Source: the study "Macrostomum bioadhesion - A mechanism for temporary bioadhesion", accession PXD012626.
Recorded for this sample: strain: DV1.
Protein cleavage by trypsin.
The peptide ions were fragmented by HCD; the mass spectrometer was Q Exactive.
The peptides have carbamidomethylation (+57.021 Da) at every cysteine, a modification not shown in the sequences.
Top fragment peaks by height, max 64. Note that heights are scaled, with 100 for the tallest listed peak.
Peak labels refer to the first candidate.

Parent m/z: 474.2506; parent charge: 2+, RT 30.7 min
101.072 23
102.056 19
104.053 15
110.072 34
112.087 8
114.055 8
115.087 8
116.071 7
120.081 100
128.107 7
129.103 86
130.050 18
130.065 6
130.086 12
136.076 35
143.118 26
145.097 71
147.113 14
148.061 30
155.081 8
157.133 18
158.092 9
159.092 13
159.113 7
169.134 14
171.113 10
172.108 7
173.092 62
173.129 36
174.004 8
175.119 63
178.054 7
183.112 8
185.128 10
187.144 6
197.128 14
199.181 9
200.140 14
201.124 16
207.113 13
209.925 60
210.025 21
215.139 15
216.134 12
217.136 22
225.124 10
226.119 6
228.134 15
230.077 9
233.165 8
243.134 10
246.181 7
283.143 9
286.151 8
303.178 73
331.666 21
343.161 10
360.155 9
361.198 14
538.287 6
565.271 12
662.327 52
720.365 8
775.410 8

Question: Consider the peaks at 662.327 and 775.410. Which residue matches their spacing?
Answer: The observed gap, 113.083, agrees with the residue mass of leucine or isoleucine (L/I), 113.084.

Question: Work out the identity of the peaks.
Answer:
- 175.119: y1
- 303.178: y2
- 565.271: y4
- 283.143: y4^2
- 662.327: y5
- 331.666: y5^2
- 775.410: y6
- 173.092: b2
- 158.092: y1-NH3
- 286.151: y2-NH3
- 155.081: b2-H2O
- 145.097: a2
- 360.155: internal PFD
- 101.072: immonium Q
- 112.087: immonium R-NH3
- 120.081: immonium F

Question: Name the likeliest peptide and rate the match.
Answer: TALPFDQR - 98%